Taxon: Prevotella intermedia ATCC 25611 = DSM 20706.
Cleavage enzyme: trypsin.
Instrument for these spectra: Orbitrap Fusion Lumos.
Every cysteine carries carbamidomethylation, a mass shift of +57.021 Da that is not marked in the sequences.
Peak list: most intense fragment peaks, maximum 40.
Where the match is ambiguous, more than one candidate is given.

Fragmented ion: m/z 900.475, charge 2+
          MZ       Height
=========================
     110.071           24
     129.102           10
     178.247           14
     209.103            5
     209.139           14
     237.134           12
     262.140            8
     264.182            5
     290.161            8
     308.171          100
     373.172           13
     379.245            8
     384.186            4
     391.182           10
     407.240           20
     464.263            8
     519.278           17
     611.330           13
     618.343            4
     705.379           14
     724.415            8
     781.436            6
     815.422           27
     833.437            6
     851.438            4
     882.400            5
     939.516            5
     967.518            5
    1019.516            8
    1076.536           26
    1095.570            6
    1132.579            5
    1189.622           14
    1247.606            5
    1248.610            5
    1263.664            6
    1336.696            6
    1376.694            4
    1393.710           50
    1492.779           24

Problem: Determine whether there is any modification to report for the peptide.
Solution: No, none.

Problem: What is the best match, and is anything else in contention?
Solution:
1. VAHVGFLGWQSVKEDK | confident

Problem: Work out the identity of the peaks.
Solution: 308.17 b3 | 1393.71 y12 | 815.42 y14²⁺ | 1076.54 y9 | 1492.78 y13 | 110.07 imm H | 407.24 b4 | 519.28 y4 | 1189.62 y10 | 209.14 int. HV-CO | 705.38 y6 | 373.17 y3-H2O | 611.33 b6 | 237.13 int. HV | 391.18 y3 | 129.10 y1-H2O | 464.26 b5 | 1019.52 y8 | 262.14 y2 | 379.25 a4 | 724.42 b7 | 290.16 b3-H2O | 833.44 y7 | 1336.70 y11 | 1095.57 b10 | 781.44 b8 | 1263.66 b12-H2O | 967.52 b9 | 939.52 a9 | 209.10 int. AH | 1376.69 y12-NH3 | 618.34 y5

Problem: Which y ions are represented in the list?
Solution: y2, y3, y4, y5, y6, y7, y8, y9, y10, y11, y12, y13 and y14.

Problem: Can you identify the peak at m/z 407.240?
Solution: For m/z 407.240, the assignment is b4: the first 4 residues (VAHV), charge 1+.